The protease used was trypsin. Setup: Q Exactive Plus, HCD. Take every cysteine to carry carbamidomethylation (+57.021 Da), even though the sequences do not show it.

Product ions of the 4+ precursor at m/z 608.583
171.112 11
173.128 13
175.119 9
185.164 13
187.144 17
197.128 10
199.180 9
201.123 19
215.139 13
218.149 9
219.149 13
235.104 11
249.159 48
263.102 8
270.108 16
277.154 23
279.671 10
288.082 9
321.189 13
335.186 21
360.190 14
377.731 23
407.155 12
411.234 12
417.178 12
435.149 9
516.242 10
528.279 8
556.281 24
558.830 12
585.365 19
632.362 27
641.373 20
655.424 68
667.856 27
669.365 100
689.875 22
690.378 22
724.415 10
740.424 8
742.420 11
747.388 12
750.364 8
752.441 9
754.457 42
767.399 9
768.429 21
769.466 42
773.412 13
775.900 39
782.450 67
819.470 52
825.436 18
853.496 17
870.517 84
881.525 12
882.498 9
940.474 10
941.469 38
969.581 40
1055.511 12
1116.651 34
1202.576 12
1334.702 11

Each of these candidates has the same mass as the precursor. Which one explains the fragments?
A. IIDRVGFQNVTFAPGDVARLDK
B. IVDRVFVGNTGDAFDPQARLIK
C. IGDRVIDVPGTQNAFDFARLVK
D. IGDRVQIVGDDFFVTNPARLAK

Choice D, IGDRVQIVGDDFFVTNPARLAK.

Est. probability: 99%
Labelled peaks: b2 171.112, y2-NH3 201.123, y2 218.149, y6³⁺ 219.149, int. DF 263.102, int. GDD 288.082, b6²⁺ 335.186, int. GDDF 435.149, y10²⁺ 558.830, y11²⁺ 632.362, a6 641.373, y6 655.424, b6 669.365, y12²⁺ 689.875, y12²⁺ 13C 690.378, y13²⁺ 747.388, y7-NH3 752.441, a7 754.457, y7 769.466, y21³⁺ 773.412, y14²⁺ 775.900, b7 782.450, y15²⁺ 825.436, y8 870.517, b8 881.525, y9 969.581, y10 1116.651